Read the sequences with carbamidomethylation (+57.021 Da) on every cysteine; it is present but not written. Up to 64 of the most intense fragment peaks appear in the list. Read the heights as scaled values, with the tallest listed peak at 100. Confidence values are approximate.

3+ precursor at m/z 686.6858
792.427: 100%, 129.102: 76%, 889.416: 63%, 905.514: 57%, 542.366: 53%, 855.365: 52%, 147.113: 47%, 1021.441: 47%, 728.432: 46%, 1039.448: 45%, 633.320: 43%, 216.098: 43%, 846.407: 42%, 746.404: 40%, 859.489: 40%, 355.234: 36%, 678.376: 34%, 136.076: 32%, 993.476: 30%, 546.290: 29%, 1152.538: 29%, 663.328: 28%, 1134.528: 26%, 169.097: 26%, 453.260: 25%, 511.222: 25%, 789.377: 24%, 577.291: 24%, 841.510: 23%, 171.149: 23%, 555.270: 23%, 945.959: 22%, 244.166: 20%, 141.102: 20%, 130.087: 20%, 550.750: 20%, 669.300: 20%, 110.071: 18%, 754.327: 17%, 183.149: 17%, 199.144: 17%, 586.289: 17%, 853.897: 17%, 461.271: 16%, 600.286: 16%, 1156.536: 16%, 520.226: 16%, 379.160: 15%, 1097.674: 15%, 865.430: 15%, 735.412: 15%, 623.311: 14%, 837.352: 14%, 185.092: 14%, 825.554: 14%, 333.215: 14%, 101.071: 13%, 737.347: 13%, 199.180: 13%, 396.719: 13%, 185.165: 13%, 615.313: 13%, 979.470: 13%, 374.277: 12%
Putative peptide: EAYHENKDLVLLSPTGSGK [90%]
Modified residues: none
Chemical formula: C90H144N24O31
Calculated mass: 2057.0429 Da
Error: -3.6 ppm
Intensity explained: 25%
Cleavages seen: 6 of 18
Observed mass: 2057.036 Da
Labelled peaks:
y1-H2O: 129.102
b7-NH3: 855.365
y1: 147.113
y7: 633.320
y8: 746.404
y9: 859.489
imm Y: 136.076
y6: 546.290
y1-NH3: 130.087
b9++: 550.750
imm H: 110.071
b10++: 600.286
y7-H2O: 615.313
Another precursor seems to contribute: VVEHECTPSILGM[+15.9949]VDKVK (3+, m/z 686.35): b2 199.144, y3 374.277, y6 735.412, y7 792.427, y8 905.514, b9 1039.448, b10 1152.538

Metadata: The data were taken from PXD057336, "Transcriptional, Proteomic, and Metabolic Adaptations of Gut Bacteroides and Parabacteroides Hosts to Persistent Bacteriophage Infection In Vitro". Protease for the digest: trypsin. Fragmentation by HCD; spectra measured on Orbitrap Exploris 480.